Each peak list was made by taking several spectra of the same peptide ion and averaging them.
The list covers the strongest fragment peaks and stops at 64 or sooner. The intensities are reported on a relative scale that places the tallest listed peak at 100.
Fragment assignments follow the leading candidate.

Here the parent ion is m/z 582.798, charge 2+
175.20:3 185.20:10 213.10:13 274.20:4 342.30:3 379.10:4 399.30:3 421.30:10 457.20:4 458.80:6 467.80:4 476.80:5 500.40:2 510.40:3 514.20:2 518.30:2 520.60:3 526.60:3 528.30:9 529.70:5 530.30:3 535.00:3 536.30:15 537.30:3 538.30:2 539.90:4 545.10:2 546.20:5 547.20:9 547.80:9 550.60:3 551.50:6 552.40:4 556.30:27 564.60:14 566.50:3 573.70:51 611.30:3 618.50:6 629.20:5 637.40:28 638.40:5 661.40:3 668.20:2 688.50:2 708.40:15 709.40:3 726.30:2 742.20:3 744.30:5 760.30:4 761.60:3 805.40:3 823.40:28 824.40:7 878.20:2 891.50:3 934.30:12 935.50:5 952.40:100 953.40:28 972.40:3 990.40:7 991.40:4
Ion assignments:
175.20,y1 +R
274.20,y2 +V
421.30,y3 +F
536.30,y4 +D
637.40,y5 +T
708.40,y6 +A
823.40,y7 +D
952.40,y8 +E
213.10,b2 +LV
342.30,b3 +E
457.20,b4 +D
528.30,b5 +A
744.30,b7 +TD
891.50,b8 +F
990.40,b9 +V
518.30,y4-H2O
805.40,y7-H2O
611.30,b6-H2O
726.30,b7-H2O
972.40,b9-H2O
185.20,a2
573.70,precursor-H2O(2+)
537.30,y4+i
638.40,y5+i
709.40,y6+i
824.40,y7+i
953.40,y8+i
991.40,b9+i
Candidate peptides:
#1 LVEDATDFVR, probability 99%
Modifications: none
Elemental formula: C51H81N13O18
Monoisotopic mass: 1163.5823 Da
Cleavages seen: 8 of 9
Source protein: 26S proteasome regulatory subunit rpn2 (rpn2, O74762)
Position in protein: 658-667
Residues the ladder does not order: L1-V2

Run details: Sample organism: Schizosaccharomyces pombe. Note that fragmentation was by CID. Low-resolution MS/MS; allow 0.5 m/z on fragment masses.